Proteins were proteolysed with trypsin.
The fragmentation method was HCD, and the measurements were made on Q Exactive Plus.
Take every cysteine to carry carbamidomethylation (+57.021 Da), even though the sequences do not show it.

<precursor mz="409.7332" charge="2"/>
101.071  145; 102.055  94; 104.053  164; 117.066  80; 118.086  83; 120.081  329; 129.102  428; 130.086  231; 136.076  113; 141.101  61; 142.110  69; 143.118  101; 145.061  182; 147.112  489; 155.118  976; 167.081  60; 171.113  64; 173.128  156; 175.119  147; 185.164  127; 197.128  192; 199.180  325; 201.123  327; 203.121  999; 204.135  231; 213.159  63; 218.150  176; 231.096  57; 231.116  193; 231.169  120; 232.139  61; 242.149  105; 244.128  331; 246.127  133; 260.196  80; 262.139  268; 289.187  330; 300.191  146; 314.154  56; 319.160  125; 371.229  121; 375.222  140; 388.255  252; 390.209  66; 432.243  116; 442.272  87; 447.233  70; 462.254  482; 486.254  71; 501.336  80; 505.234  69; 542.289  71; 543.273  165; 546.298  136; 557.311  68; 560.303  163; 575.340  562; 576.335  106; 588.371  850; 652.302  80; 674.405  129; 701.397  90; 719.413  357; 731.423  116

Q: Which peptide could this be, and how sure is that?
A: SGVISLDK (99%)

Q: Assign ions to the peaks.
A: 147.11 is y1, 262.14 is y2, 375.22 is y3, 462.25 is y4, 575.34 is y5, 674.41 is y6, 731.42 is y7, 145.06 is b2, 244.13 is b3, 129.10 is y1-H2O, 130.09 is y1-NH3, 117.07 is a2, 300.19 is int. VIS

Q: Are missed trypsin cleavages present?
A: None were missed.

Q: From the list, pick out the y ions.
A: y1, y2, y3, y4, y5, y6 and y7.

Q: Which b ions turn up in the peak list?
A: b2 and b3.

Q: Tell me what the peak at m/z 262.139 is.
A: That's y2 at m/z 262.139, in other words the last 2 residues (DK), charge 1+.